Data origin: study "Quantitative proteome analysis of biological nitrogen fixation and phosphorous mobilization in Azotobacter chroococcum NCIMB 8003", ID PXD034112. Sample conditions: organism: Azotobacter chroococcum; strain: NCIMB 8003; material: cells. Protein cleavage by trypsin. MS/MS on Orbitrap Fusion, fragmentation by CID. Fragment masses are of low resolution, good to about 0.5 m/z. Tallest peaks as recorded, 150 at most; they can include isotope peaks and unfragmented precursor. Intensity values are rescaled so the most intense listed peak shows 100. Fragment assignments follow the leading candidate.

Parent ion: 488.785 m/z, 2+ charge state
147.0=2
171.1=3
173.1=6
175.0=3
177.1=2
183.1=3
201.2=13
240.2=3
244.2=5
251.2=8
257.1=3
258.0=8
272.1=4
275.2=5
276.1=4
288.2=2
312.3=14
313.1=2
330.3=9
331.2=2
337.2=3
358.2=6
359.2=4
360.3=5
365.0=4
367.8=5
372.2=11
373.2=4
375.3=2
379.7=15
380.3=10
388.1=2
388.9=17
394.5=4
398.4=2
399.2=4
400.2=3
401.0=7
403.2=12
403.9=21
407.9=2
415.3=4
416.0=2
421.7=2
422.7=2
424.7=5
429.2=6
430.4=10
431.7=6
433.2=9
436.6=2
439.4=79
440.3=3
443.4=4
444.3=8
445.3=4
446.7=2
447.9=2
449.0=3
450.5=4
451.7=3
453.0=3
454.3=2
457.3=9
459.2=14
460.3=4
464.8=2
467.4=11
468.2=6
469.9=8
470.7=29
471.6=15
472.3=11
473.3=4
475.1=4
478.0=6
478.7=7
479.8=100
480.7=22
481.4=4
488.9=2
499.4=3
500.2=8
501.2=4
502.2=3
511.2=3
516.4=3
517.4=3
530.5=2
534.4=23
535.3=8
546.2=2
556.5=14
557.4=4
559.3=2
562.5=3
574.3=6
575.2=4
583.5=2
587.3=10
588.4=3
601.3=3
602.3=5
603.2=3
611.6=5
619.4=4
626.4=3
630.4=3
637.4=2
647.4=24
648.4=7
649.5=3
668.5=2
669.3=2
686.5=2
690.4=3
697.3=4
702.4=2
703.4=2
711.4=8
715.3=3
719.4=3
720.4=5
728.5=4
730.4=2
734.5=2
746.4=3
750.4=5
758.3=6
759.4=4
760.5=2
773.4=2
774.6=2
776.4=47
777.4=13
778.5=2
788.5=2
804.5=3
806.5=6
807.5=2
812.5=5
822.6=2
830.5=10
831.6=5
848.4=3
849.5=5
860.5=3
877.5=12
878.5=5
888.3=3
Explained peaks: [(275.2, "y2 +QK"), (403.2, "y3 +K"), (534.4, "y4 +M"), (647.4, "y5 +L"), (776.4, "y6 +E"), (388.9, "y6^2+"), (877.5, "y7 +T"), (439.4, "y7^2+"), (201.2, "b2 +VT"), (330.3, "b3 +E"), (443.4, "b4 +L"), (574.3, "b5 +M"), (702.4, "b6 +K"), (830.5, "b7 +Q"), (860.5, "y7-17"), (812.5, "b7-18"), (479.8, "parent-18^2+"), (535.3, "y4 13C"), (648.4, "y5 13C"), (777.4, "y6 13C"), (831.6, "b7 13C"), (878.5, "y7 13C")]
Possible sequences:
1. VTELMKQK [confident, 99%]
PTMs: none | Molecular formula: C42H77N11O13S | Bonds covered: 7 of 7 | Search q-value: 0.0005 | Residues whose order the peaks leave open: none